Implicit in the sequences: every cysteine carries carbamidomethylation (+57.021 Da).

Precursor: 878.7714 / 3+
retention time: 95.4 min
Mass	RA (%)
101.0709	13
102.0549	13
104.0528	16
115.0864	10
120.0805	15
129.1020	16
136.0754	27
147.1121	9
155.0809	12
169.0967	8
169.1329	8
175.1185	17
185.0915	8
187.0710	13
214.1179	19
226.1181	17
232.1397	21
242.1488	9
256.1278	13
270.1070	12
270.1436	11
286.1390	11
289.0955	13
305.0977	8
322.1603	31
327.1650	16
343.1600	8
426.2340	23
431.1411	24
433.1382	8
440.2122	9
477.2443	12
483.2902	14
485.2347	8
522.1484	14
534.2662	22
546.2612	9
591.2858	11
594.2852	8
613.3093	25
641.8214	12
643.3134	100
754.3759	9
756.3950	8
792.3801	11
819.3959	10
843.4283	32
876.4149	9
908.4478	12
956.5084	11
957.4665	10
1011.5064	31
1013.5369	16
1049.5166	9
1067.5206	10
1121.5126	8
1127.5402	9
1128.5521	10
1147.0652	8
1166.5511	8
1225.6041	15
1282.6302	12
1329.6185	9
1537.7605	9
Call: GDIGPPGPQGPPGPQGPN[+0.9840]GLSIPGEQGR
Confidence: 0.99
Mods: deamidation on N18 | Precursor mass error: +3.4 ppm | Bond coverage: 19 of 27 | Protein match: Collagen alpha-1(XII) chain (COL12A1, Q99715) | Taxon: Homo sapiens
Ion assignments: 175.1185 (y1); 232.1397 (y2); 546.2612 (y5); 643.3134 (y6); 322.1603 (y6^2); 756.3950 (y7); 843.4283 (y8); 956.5084 (y9); 1013.5369 (y10); 1128.5521 (y11); 1225.6041 (y12); 613.3093 (y12^2); 1282.6302 (y13); 641.8214 (y13^2); 754.3759 (y15^2); 908.4478 (y19^2); 1049.5166 (y22^2); 286.1390 (b3); 343.1600 (b4); 440.2122 (b5); 594.2852 (b7); 819.3959 (b9); 876.4149 (b10); 1127.5402 (b13); 155.0809 (int GP); 187.0710 (int GE); 226.1181 (int PQ); 270.1070 (int GPN[+0.9840]); 477.2443 (int PPGPQ); 534.2662 (int PPGPQG); 101.0709 (Q immonium); 102.0549 (E immonium)

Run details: The sample material stems from Homo sapiens. Sample details: method: strong cation exchange fractionation; extract: strong cation exchange peptide fraction; fraction: SCX fraction 2. Digestion of the proteins employed trypsin. Acquired with HCD fragmentation.